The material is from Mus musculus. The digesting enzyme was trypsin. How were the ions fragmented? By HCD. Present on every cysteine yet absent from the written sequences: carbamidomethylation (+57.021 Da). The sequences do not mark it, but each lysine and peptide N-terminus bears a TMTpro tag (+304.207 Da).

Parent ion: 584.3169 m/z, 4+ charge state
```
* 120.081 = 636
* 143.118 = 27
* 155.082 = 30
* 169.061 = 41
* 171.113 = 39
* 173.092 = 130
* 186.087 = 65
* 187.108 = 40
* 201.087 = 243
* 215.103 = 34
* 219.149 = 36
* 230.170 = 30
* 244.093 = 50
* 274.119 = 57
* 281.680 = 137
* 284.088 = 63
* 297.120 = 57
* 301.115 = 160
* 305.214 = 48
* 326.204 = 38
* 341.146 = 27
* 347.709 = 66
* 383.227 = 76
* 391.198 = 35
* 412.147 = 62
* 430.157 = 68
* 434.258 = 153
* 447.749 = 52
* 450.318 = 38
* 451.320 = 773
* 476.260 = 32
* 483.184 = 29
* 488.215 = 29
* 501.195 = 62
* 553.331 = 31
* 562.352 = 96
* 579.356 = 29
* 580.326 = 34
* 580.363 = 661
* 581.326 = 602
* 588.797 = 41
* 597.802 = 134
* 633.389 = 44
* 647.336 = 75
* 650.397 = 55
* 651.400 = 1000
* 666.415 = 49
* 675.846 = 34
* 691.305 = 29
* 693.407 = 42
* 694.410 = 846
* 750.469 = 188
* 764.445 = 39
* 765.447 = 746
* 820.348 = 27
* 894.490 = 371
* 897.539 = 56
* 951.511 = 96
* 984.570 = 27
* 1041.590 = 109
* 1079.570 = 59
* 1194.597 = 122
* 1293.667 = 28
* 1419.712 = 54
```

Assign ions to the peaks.
120.081 -> Imm-F, 143.118 -> int. VA-CO, 171.113 -> int. VA, 173.092 -> int. AE-CO, 186.087 -> int. GQ, 187.108 -> int. DV-CO, 201.087 -> int. AE, 215.103 -> int. DV, 244.093 -> int. QD, 281.680 -> y2-H2O(2+), 301.115 -> int. GQD, 305.214 -> intact tag, 326.204 -> y3(2+), 391.198 -> int. VGSF, 430.157 -> int. EGQD, 434.258 -> b1, 451.320 -> y1, 553.331 -> a2, 562.352 -> y2-H2O, 580.363 -> y2, 581.326 -> b2, 633.389 -> y3-H2O, 651.400 -> y3, 666.415 -> a3, 694.410 -> b3, 750.469 -> y4, 765.447 -> b4, 894.490 -> b5, 897.539 -> y5, 951.511 -> b6, 984.570 -> y6, 1041.590 -> y7, 1079.570 -> b7, 1194.597 -> b8, 1293.667 -> b9, 1419.712 -> b11-H2O

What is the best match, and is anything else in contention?
EFLAEGQDVGSFVAEK
Certainty: 0.99
Competing matches: none